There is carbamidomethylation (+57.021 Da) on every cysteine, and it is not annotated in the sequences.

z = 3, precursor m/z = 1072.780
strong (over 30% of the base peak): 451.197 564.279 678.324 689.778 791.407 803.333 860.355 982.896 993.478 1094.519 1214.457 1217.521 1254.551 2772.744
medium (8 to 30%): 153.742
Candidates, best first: {"CPPGFTQ[Ammonia-loss]HHTACIDNNECTSDINLCGSK": 0.30}
Neutral mass: 3215.318 Da
Peak labels: {"y4": 451.20, "y5": 564.28, "y6": 678.32, "y7": 791.41, "b14++": 803.33, "b15++": 860.36, "y9": 993.48, "y10": 1094.52, "b11": 1217.52, "y11": 1254.55}

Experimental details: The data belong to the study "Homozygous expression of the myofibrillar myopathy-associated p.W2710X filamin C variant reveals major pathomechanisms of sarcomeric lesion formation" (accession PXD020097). The sample was sourced from Mus musculus. Conditions of this sample: material: soleus muscle fiber sarcoplasm, laser-microdissected; extract: tryptic digest. The digest was prepared with trypsin. Instrument | Q Exactive.